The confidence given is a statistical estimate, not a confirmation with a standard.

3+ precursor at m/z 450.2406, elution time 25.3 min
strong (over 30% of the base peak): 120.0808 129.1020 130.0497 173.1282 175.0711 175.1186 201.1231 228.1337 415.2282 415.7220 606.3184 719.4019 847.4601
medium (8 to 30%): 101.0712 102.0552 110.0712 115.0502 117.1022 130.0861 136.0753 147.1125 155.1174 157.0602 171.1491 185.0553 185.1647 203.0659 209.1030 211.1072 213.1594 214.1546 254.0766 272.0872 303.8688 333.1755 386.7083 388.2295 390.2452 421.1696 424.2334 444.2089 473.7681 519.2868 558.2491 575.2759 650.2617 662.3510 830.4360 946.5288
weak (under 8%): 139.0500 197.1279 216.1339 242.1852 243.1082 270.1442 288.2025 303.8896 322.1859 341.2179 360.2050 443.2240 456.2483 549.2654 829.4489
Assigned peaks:
* 175.1186 = y1
* 390.2452 = y3
* 519.2868 = y4
* 606.3184 = y5
* 719.4019 = y6
* 360.2050 = y6++
* 847.4601 = y7
* 424.2334 = y7++
* 946.5288 = y8
* 473.7681 = y8++
* 203.0659 = b2
* 829.4489 = y7-H2O
* 415.2282 = y7-H2O++
* 415.7220 = y7-NH3++
* 185.0553 = b2-H2O
* 272.0872 = b3-H2O
* 175.0711 = a2
* 173.1282 = int. SL-CO
* 185.1647 = int. LV-CO
* 201.1231 = int. SL
* 213.1594 = int. LV
* 216.1339 = int. SK
* 228.1337 = int. VQ
* 341.2179 = int. LVQ
* 101.0712 = Q immonium
* 102.0552 = E immonium
Likeliest peptide: DSSLVQLSESKR
Match probability: 99%
Other possibilities: none in contention
Modifications: none
Formula: C55H97N17O22
Theoretical neutral mass: 1347.6994 Da
Precursor mass error: +0.4 ppm
Share of listed intensity explained: 61%
Bond coverage: 8 of 11
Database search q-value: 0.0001
Protein's organism: Homo sapiens

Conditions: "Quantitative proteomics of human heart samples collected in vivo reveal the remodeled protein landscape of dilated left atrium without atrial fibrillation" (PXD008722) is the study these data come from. Sampled organism(s): Homo sapiens. Conditions of this sample: material: right atrium biopsy; clinical group: mitral valve regurgitation; fraction: 12. Digestion of the proteins employed trypsin. Acquisition: HCD on Q Exactive.